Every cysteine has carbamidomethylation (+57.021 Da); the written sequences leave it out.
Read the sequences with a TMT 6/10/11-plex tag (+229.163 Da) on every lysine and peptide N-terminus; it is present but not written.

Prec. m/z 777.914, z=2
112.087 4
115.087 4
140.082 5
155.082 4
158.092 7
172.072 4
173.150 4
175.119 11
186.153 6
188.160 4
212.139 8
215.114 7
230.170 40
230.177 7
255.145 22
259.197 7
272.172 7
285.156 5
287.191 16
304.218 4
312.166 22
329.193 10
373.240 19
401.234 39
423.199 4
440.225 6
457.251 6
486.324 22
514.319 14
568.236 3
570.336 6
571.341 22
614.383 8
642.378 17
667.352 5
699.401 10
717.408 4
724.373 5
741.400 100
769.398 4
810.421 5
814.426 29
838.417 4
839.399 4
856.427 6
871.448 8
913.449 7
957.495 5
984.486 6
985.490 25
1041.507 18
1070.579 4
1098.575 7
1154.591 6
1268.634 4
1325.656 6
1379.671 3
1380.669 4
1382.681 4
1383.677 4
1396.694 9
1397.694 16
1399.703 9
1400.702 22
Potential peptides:
  GNLGAGN[+0.9840]GNLQGPR | 0.99
Elemental formula: C61[13C]4H108N21[15N]O22; Calculated mass: 1553.8113 Da; Source protein: Matrin-3 (MATR3, P43243); Residues: 374-387
Interpreted peaks:
ion	m/z
y1+	175.12
y2+	272.17
y3+	329.19
y4+	457.25
y5+	570.34
y7+	741.40
y8+	856.43
y9+	913.45
y10+	984.49
y11+	1041.51
y12+	1154.59
y13+	1268.63
b1+	287.19
b2+	401.23
b3+	514.32
b4+	571.34
b5+	642.38
b6+	699.40
b7+	814.43
b8+	871.45
b9+	985.49
b10+	1098.58
y1-NH3+	158.09
y2-NH3+	255.15
y3-NH3+	312.17
y4-NH3+	440.23
y6-NH3+	667.35
y7-NH3+	724.37
y8-NH3+	839.40
a1+	259.20
a2+	373.24
a3+	486.32
a5+	614.38
a9+	957.50
a10+	1070.58
precursor-NH3++	769.40
internal-GP	155.08
internal-GN	172.07
internal-NLG	285.16
R-NH3 immonium	112.09
intact tag	230.17

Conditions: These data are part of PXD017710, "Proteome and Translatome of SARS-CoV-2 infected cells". Sample species: Homo sapiens. Experimental condition: run type: fraction series; material: cells; fraction: 3. Peptides were produced with trypsin as the protease. Spectra were recorded on Q Exactive HF using HCD fragmentation.